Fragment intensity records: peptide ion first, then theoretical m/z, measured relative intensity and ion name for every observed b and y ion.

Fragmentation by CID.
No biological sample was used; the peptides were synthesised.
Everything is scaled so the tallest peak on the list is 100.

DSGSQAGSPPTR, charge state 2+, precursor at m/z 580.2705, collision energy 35
175.1190,2 y1 / 203.0663,2 b2 / 276.1666,2 y2 / 343.1850,1 y7^2+ / 347.1198,4 b4 / 373.2194,7 y3 / 407.2143,3 y8^2+ / 450.7303,3 y9^2+
470.2722,100 y4 / 475.1783,6 b5 / 479.2411,10 y10^2+ / 546.2155,26 b6 / 557.3042,29 y5 / 603.2369,5 b7 / 614.3256,32 y6 / 685.3628,25 y7
690.2689,50 b8 / 787.3217,2 b9 / 813.4213,6 y8 / 900.4534,1 y9 / 957.4749,4 y10 / 985.4221,4 b11

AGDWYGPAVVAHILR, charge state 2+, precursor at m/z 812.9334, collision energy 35
244.0928,1 b3 / 288.2030,3 y2 / 401.2871,6 y3 / 404.2636,1 y7^2+ / 430.1721,4 b4 / 439.7822,1 y8^2+ / 488.3085,8 y9^2+ / 516.8193,5 y10^2+
538.3460,13 y4 / 593.2354,14 b5 / 598.3510,16 y11^2+ / 609.3831,20 y5 / 650.2569,10 b6 / 669.3355,2 b13^2+ / 691.3906,52 y12^2+ / 708.4515,37 y6
725.8775,6 b14^2+ / 748.9041,14 y13^2+ / 777.4148,10 y14^2+ / 807.5200,4 y7 / 818.3468,1 b8 / 878.5571,5 y8 / 917.4152,16 b9 / 975.6098,55 y9
1016.4836,9 b10 / 1032.6312,100 y10 / 1087.5208,6 b11 / 1195.6946,25 y11 / 1224.5796,7 b12 / 1337.6637,8 b13 / 1381.7739,1 y12 / 1450.7478,8 b14
1496.8009,1 y13

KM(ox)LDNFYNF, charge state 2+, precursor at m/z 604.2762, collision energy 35
276.1376,3 b2 / 280.1292,42 y2 / 309.6494,1 b5^2+ / 383.1836,2 b6^2+ / 389.2217,8 b3 / 443.1925,22 y3 / 464.7153,17 b7^2+ / 504.2487,12 b4
521.7368,67 b8^2+ / 590.2609,10 y4 / 618.2916,13 b5 / 704.3038,5 y5 / 765.3600,64 b6 / 819.3308,5 y6 / 928.4233,100 b7 / 932.4149,3 y7
1042.4662,41 b8 / 1079.4503,1 y8

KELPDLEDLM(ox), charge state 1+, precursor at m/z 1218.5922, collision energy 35
371.2289,1 b3 / 394.1642,1 y3 / 468.2816,1 b4 / 523.2068,1 y4 / 583.3086,24 b5 / 636.2909,3 y5 / 696.3926,13 b6 / 751.3179,1 y6
825.4352,32 b7 / 848.3706,45 y7 / 940.4622,97 b8 / 961.4547,24 y8 / 1053.5463,100 b9 / 1090.4973,6 y9

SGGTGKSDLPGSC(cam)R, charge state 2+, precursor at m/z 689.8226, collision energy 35
202.0822,1 b3 / 288.1428,1 b7^2+ / 303.1299,3 b4 / 335.1496,3 y2 / 360.1514,3 b5 / 402.1983,1 b9^2+ / 422.1816,3 y3 / 446.2031,1 y8^2+
479.2031,11 y4 / 479.2354,11 b11^2+ / 488.2463,11 b6 / 510.2506,4 y9^2+ / 522.7515,1 b12^2+ / 538.7613,12 y10^2+ / 575.2784,9 b7 / 576.2559,100 y5
617.7959,13 y12^2+ / 646.3066,4 y13^2+ / 803.3893,34 b9 / 804.3669,35 y7 / 891.3989,68 y8 / 900.4421,2 b10 / 957.4636,1 b11 / 1019.4938,5 y9
1044.4956,2 b12 / 1076.5153,8 y10 / 1177.5630,1 y11 / 1204.5262,2 b13 / 1234.5845,1 y12 / 1291.6060,1 y13

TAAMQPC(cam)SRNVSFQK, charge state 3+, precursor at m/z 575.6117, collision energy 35
173.0921,4 b2 / 244.1292,5 b3 / 255.1396,1 y4^2+ / 275.1714,1 y2 / 304.6738,1 y5^2+ / 375.1697,2 b4 / 422.2398,1 y3 / 439.7458,1 y7^2+
483.2618,2 y8^2+ / 502.2260,1 b9^2+ / 503.2282,4 b5 / 509.2718,2 y4 / 559.2475,1 b10^2+ / 600.2810,1 b6 / 608.7817,2 b11^2+ / 611.8035,31 y10^2+
652.2977,1 b12^2+ / 675.8328,19 y11^2+ / 722.3832,1 y6 / 725.8319,1 b13^2+ / 741.3530,27 y12^2+ / 760.3116,1 b7 / 776.8716,100 y13^2+ / 789.8612,1 b14^2+
812.3901,3 y14^2+ / 847.3437,1 b8 / 965.5163,1 y8 / 1003.4448,1 b9 / 1216.5562,1 b11 / 1222.5997,1 y10 / 1303.5881,1 b12

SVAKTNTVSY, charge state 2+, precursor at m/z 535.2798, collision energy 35
182.0812,17 y1 / 187.1077,8 b2 / 244.1474,1 b5^2+ / 258.1448,2 b3 / 269.1132,66 y2 / 301.1689,1 b6^2+ / 351.6927,1 b7^2+ / 368.1816,3 y3
386.2398,3 b4 / 401.2269,7 b8^2+ / 406.7111,1 y7^2+ / 442.2296,1 y8^2+ / 444.7429,23 b9^2+ / 469.2293,2 y4 / 487.2875,2 b5 / 491.7638,1 y9^2+
583.2722,2 y5 / 601.3304,3 b6 / 684.3199,6 y6 / 702.3781,13 b7 / 801.4465,100 b8 / 812.4149,5 y7 / 883.4520,38 y8 / 888.4785,27 b9
982.5204,1 y9

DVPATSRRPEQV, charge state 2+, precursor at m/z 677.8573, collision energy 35
215.1026,1 b2 / 246.1448,1 y2 / 312.1554,1 b3 / 364.1903,1 b7^2+ / 375.1874,1 y3 / 383.1925,1 b4 / 392.7249,1 y6^2+ / 436.2408,1 y7^2+
442.2408,1 b8^2+ / 472.2402,2 y4 / 484.2402,1 b5 / 486.7647,1 y8^2+ / 490.7672,1 b9^2+ / 522.2833,1 y9^2+ / 555.2885,9 b10^2+ / 570.8096,24 y10^2+
571.2722,24 b6 / 619.3178,4 b11^2+ / 620.3439,100 y11^2+ / 628.3413,29 y5 / 727.3734,1 b7 / 784.4424,1 y6 / 871.4744,1 y7 / 883.4744,2 b8
972.5221,1 y8 / 1043.5592,1 y9 / 1109.5698,1 b10 / 1140.6119,1 y10

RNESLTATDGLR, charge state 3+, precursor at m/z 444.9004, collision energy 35
136.0793,1 b2^2+ / 173.1159,7 y3^2+ / 175.1190,5 y1 / 200.6006,1 b3^2+ / 230.6293,4 y4^2+ / 244.1166,7 b4^2+ / 271.1513,1 b2 / 281.1532,17 y5^2+
288.2030,5 y2 / 300.6586,11 b5^2+ / 316.6718,19 y6^2+ / 345.2245,40 y3 / 351.1825,71 b6^2+ / 367.1956,31 y7^2+ / 386.7010,42 b7^2+ / 400.1939,7 b3
423.7376,14 y8^2+ / 437.2249,38 b8^2+ / 460.2514,51 y4 / 467.2536,1 y9^2+ / 487.2259,35 b4 / 494.7383,30 b9^2+ / 523.2491,7 b10^2+ / 561.2991,100 y5
579.7911,13 b11^2+ / 600.3100,90 b5 / 632.3362,30 y6 / 701.3577,33 b6 / 733.3839,15 y7 / 772.3948,12 b7 / 846.4680,1 y8 / 873.4424,1 b8
1045.4908,1 b10 / 1062.5426,1 y10

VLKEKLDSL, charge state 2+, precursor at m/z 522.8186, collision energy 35
213.1598,14 b2 / 219.1339,10 y2 / 288.1736,1 y5^2+ / 334.1609,2 y3 / 341.2547,3 b3 / 352.6949,1 y6^2+ / 356.2418,1 b6^2+ / 413.7553,13 b7^2+
416.7424,100 y7^2+ / 447.2449,3 y4 / 457.2713,11 b8^2+ / 470.2973,9 b4 / 473.2844,47 y8^2+ / 575.3399,11 y5 / 598.3923,5 b5 / 704.3825,43 y6
711.4763,7 b6 / 826.5033,15 b7 / 832.4775,73 y7 / 913.5353,2 b8 / 945.5615,5 y8

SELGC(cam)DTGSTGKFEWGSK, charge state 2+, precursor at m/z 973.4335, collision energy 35
291.1663,4 y3 / 330.1660,1 b3 / 387.1874,2 b4 / 477.2456,25 y4 / 520.2640,1 y9^2+ / 547.2181,5 b5 / 592.2908,1 y11^2+ / 597.2588,1 b12^2+
606.2882,10 y5 / 642.8146,9 y12^2+ / 662.2450,12 b6 / 700.3281,4 y13^2+ / 735.3143,3 b14^2+ / 753.3566,30 y6 / 763.2927,6 b7 / 780.3434,12 y14^2+
808.8541,46 y15^2+ / 820.3141,5 b8 / 828.3539,2 b15^2+ / 856.8647,18 b16^2+ / 865.3961,100 y16^2+ / 881.4516,9 y7 / 900.3807,14 b17^2+ / 907.3462,7 b9
929.9174,19 y17^2+ / 938.4730,28 y8 / 1008.3939,11 b10 / 1039.5208,22 y9 / 1065.4153,3 b11 / 1126.5527,18 y10 / 1183.5742,35 y11 / 1193.5103,7 b12
1284.6219,70 y12 / 1340.5787,11 b13 / 1399.6488,26 y13 / 1469.6213,36 b14 / 1559.6794,6 y14 / 1616.7009,12 y15 / 1655.7006,15 b15 / 1712.7220,6 b16
1729.7850,2 y16 / 1799.7542,3 b17

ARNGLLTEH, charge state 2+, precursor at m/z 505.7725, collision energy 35
156.0768,34 y1 / 200.1086,1 b4^2+ / 228.1455,2 b2 / 250.1292,2 y4^2+ / 285.1194,8 y2 / 313.1927,1 b6^2+ / 335.1819,1 y6^2+ / 342.1884,3 b3
363.7165,1 b7^2+ / 386.1670,16 y3 / 392.2034,1 y7^2+ / 399.2099,3 b4 / 428.2378,2 b8^2+ / 470.2540,4 y8^2+ / 499.2511,11 y4 / 512.2939,6 b5
612.3351,2 y5 / 625.3780,30 b6 / 669.3566,3 y6 / 726.4257,22 b7 / 783.3995,6 y7 / 855.4683,100 b8 / 939.5007,1 y8

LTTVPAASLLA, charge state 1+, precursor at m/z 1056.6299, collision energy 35
316.1867,1 b3 / 316.2231,1 y3 / 403.2551,1 y4 / 415.2551,1 b4 / 474.2922,1 y5 / 512.3079,1 b5 / 545.3293,1 y6 / 583.3450,2 b6
642.3821,100 y7 / 654.3821,10 b7 / 741.4141,10 b8 / 741.4505,10 y8 / 842.4982,3 y9 / 854.4982,17 b9 / 943.5459,1 y10 / 967.5823,21 b10

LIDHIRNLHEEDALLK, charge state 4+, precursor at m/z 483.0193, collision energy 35
147.1128,8 y1 / 187.1441,2 y3^2+ / 227.1754,45 b2 / 250.1537,1 b6^3+ / 260.1969,19 y2 / 318.8345,1 y8^3+ / 325.8627,1 b8^3+ / 342.2024,14 b3
371.5490,34 b9^3+ / 373.2809,13 y3 / 374.7269,9 b6^2+ / 394.5435,3 y10^3+ / 409.2187,10 y7^2+ / 414.5632,28 b10^3+ / 444.3181,41 y4 / 446.5772,14 y11^3+
457.5774,38 b11^3+ / 477.7482,16 y8^2+ / 519.5987,16 b13^3+ / 534.2902,3 y9^2+ / 556.8198,72 b9^2+ / 557.2934,72 b14^3+ / 559.3450,25 y5 / 591.3117,6 y10^2+
592.3453,6 b5 / 594.9881,2 b15^3+ / 621.3411,7 b10^2+ / 669.3622,4 y11^2+ / 685.8624,4 b11^2+ / 688.3876,17 y6 / 725.9042,2 y12^2+ / 743.3759,5 b12^2+
748.4464,1 b6 / 778.8944,89 b13^2+ / 794.4337,4 y13^2+ / 817.4302,26 y7 / 835.4365,100 b14^2+ / 862.4894,1 b7 / 954.4891,1 y8 / 975.5734,4 b8